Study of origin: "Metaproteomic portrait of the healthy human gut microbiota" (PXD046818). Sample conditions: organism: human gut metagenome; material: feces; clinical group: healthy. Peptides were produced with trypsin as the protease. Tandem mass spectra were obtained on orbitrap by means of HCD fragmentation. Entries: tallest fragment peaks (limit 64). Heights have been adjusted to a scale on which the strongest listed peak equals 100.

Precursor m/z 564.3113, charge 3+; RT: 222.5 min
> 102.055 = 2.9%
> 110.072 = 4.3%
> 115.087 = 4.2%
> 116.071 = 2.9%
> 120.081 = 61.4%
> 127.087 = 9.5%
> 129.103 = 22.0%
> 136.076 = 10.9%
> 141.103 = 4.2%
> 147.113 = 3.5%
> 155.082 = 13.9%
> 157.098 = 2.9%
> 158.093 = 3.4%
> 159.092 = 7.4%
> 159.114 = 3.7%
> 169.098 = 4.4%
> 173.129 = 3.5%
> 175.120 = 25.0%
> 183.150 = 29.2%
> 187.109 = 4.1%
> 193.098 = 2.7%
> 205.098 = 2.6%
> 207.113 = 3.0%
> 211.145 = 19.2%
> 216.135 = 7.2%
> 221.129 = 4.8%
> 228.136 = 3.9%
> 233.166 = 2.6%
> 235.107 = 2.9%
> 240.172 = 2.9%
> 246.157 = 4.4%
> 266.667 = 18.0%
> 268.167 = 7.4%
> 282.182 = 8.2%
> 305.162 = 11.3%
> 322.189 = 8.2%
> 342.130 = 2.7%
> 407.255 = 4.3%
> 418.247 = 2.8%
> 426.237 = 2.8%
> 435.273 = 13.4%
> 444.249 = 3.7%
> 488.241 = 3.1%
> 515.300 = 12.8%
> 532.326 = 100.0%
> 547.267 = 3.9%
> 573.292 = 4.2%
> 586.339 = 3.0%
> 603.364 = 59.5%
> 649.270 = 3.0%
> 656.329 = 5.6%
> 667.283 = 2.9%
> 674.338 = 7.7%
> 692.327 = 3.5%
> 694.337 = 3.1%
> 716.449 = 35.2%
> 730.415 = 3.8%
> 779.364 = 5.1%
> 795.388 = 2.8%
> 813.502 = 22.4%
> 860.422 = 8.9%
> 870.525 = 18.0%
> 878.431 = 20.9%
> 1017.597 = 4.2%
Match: VSKEETFGPLAPLFR (confidence 0.99)
Modifications: none
Chemical formula: C79H123N19O22
Calculated mass: 1689.9090 Da
Explained intensity: 82%
Backbone bonds with an ion: 12 of 14
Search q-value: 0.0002
Labelled peaks:
mz,ion
532.326,y4
120.081,imm F
603.364,y5
716.449,y6
183.150,PL-CO internal
175.120,y1
813.502,y7
878.431,b8
211.145,PL internal
266.667,y4++
870.525,y8
155.082,GP internal
435.273,y3
515.300,y4-NH3
305.162,y2-NH3
127.087,GP-CO internal
860.422,b8-H2O
322.189,y2
282.182,PLA internal
674.338,b6
268.167,GPL internal
216.135,SK internal
656.329,b6-H2O
169.098,b2-H2O
407.255,y7++
1017.597,y9
573.292,b5
187.109,b2
159.114,a2
444.249,b4
158.093,y1-NH3
488.241,b9++
586.339,y5-NH3
102.055,imm E
426.237,b4-H2O
418.247,y3-NH3
205.098,FG internal